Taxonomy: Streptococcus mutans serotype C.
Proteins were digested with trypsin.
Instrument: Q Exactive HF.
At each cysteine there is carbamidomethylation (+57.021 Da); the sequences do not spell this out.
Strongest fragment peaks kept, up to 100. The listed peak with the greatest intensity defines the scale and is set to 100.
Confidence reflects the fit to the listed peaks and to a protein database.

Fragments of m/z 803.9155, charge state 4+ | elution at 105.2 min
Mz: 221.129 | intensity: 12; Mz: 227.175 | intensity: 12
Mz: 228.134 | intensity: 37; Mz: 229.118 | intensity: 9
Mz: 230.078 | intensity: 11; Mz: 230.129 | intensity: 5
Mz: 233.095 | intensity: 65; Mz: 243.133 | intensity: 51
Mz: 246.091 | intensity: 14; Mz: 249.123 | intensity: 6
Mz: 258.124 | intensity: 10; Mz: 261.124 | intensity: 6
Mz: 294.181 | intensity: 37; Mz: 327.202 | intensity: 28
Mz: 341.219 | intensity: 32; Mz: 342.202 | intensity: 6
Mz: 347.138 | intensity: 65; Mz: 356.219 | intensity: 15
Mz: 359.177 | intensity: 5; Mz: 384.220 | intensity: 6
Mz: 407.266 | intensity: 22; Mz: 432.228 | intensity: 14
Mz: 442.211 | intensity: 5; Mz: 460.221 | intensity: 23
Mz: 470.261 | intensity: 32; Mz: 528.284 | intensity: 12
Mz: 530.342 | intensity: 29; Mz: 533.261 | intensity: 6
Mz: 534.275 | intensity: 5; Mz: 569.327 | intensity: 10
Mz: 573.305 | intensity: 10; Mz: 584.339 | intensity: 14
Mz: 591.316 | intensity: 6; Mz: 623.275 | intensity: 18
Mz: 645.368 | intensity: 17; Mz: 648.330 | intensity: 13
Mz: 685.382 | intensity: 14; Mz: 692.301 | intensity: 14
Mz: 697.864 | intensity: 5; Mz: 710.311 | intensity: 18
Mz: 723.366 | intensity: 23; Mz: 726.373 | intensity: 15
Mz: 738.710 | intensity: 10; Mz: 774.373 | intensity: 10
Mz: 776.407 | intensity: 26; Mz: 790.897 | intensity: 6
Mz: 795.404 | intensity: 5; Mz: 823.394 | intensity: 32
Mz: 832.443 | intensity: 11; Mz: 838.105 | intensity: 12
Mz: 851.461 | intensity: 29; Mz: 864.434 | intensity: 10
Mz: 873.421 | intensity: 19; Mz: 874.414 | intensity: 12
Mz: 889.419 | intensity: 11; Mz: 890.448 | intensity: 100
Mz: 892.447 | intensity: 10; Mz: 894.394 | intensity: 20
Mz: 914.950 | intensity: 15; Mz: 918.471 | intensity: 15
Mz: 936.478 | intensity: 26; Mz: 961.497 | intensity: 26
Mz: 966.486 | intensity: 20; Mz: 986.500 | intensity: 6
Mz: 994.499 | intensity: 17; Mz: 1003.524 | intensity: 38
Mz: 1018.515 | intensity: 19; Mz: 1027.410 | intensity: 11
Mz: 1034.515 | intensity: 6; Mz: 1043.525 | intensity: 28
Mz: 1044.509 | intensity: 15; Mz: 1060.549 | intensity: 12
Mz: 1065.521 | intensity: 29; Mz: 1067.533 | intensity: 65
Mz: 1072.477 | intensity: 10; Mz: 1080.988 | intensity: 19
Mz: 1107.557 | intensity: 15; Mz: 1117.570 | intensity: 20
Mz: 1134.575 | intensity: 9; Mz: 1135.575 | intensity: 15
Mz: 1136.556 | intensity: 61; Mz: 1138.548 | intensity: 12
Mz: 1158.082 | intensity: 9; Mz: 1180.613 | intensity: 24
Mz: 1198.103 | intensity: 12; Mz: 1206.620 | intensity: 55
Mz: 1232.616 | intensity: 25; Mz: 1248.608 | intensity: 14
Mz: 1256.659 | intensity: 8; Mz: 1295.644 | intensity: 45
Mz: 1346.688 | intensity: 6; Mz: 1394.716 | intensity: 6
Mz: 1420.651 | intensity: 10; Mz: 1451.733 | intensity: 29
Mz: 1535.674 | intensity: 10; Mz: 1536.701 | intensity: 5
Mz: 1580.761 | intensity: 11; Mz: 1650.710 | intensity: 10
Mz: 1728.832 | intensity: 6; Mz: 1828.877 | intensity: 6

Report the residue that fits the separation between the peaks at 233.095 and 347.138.
It works out to 114.043, which fits asparagine (N) (residue mass 114.043).

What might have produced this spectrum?
1. TMNLLEVPTKGSITFEGVDITDKSNDIFK, probability 99%

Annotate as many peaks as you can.
294.181: y2; 407.266: y3; 723.366: y6; 851.461: y7; 966.486: y8; 1067.533: y9; 534.275: y9++; 1180.613: y10; 1295.644: y11; 648.330: y11++; 1394.716: y12; 697.864: y12++; 1451.733: y13; 726.373: y13++; 1580.761: y14; 790.897: y14++; 864.434: y15++; 1828.877: y16; 914.950: y16++; 1043.525: y19++; 1107.557: y20++; 738.710: y20+++; 1158.082: y21++; 1206.620: y22++; 918.471: y25+++; 233.095: b2; 347.138: b3; 460.221: b4; 573.305: b5; 1034.515: y19-H2O++; 1198.103: y22-NH3++; 442.211: b4-H2O; 432.228: a4; 327.202: int. PTK; 341.219: int. NLL; 342.202: int. LEV; 356.219: int. LLE; 359.177: int. MNL; 470.261: int. NLLE; 584.339: int. PTKGSI

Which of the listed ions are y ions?
y2, y3, y6, y7, y8, y9, y10, y11, y12, y13, y14, y15, y16, y19, y20, y21, y22 and y25.

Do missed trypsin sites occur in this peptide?
Missed sites: 2, after K10 and K23.

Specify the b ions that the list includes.
b2, b3, b4 and b5.

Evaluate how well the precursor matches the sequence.
Calculation gives m/z 803.9153, hence an error of +0.2 ppm.